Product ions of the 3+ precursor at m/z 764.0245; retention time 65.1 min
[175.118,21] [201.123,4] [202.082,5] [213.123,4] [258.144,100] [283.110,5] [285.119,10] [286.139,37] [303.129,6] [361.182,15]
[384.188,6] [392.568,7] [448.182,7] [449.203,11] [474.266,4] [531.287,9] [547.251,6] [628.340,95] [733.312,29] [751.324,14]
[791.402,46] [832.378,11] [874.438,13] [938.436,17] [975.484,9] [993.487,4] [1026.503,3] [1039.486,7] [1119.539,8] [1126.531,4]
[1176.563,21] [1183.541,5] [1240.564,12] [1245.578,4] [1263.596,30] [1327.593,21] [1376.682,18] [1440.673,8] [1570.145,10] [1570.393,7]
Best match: (cam)-DLYSNTVLSGGSTM(ox)YPGIADR
Confidence in the match: 0.70
Marked peaks:
258.144,a2
628.340,y6
791.402,y7
286.139,b2
1263.596,y13-CH4SO
733.312,b6-H2O
1327.593,y13
175.118,y1
1176.563,y12-CH4SO
1376.682,y14-CH4SO
938.436,y8
361.182,y3
751.324,b6
874.438,y8-CH4SO
1240.564,y12
449.203,b3
832.378,b7-H2O
285.119,SNT-H2O internal
531.287,y5
975.484,y9-CH4SO
1119.539,y11-CH4SO
1440.673,y14
1039.486,y9
303.129,SNT internal
1183.541,y11
202.082,SN internal
474.266,y4
201.123,TV internal

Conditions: The material is from Schistosoma mansoni. Recorded for this sample: material: esophageal fragment of adult worm; time: adult, 45 days after mouse infection. The protease here was trypsin. Which instrument? Q Exactive HF.